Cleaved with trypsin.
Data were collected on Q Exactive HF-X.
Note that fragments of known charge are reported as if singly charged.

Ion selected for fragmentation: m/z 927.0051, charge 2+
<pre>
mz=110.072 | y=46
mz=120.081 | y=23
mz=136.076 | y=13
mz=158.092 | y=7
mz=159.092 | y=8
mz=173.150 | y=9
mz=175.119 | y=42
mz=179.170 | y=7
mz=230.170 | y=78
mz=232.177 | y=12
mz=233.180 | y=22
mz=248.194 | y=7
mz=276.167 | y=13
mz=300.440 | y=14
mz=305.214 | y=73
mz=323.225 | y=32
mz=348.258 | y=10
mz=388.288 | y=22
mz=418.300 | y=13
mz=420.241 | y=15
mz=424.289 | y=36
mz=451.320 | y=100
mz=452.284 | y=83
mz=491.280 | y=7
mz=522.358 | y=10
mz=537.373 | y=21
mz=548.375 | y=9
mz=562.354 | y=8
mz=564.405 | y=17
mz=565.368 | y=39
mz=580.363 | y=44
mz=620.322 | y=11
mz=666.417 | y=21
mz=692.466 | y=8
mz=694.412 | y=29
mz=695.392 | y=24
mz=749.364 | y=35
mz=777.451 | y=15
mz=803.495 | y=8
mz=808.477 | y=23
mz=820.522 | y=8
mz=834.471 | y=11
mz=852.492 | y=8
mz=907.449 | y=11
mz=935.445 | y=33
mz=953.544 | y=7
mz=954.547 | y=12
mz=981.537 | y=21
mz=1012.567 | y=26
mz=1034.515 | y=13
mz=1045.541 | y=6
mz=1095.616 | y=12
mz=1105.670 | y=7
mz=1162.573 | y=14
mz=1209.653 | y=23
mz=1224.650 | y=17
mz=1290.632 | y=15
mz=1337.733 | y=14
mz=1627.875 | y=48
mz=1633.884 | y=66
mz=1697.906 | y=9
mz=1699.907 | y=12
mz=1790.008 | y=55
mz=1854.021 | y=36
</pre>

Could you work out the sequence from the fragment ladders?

The precursor sits at m/z 927.0051 with charge 2+, so the neutral mass is 1851.996 Da.

y ions read from the C-terminal end; the starting point is water plus a proton (19.018):
y1 451.320: +432.302 = K(+304.21)
y2 580.363: +129.043 = E
y3 695.392: +115.029 = D
y4 808.477: +113.085 = L/I
y6 1012.567: +204.090 = perhaps F + G (order unknown)
From the last y ion to the whole peptide (MH+): 840.44 = residues not identified by this step

b ladder, starting at 1.007 for a proton, read from the N-terminus:
b1 452.284: +451.277 = F with the terminal +304.21
b2 565.368: +113.084 = L/I
b3 694.412: +129.044 = E
b? 1045.541: +351.129 = residues not identified by this step

Between the cleavages of b 694.412 and y 1012.567, by the precursor mass: 147.03 = M(+15.99)

Combined: (tmtpro)-FLEM(ox){204.090}LDEK(tmtpro). These steps give only the mass of each gap. L is written for L/I.

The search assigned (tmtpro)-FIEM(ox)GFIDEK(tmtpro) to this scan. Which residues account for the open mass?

- GF: calculated 204.090, observed 204.090
Calculated mass 1851.994 Da; observed 1851.996 Da.

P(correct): 99%
Peak annotations: y1 = 451.320, y2 = 580.363, y3 = 695.392, y4 = 808.477, y6 = 1012.567, b1 = 452.284, b2 = 565.368, b3 = 694.412, b6 = 1045.541, y2-H2O = 562.354, y8-CH4SO = 1224.650, y9-CH4SO = 1337.733, b4-CH4SO = 777.451, b5-CH4SO = 834.471, b6-CH4SO = 981.537, b8-CH4SO = 1209.653, a1 = 424.289, a2 = 537.373, a3 = 666.417, imm F = 120.081, intact tag = 305.214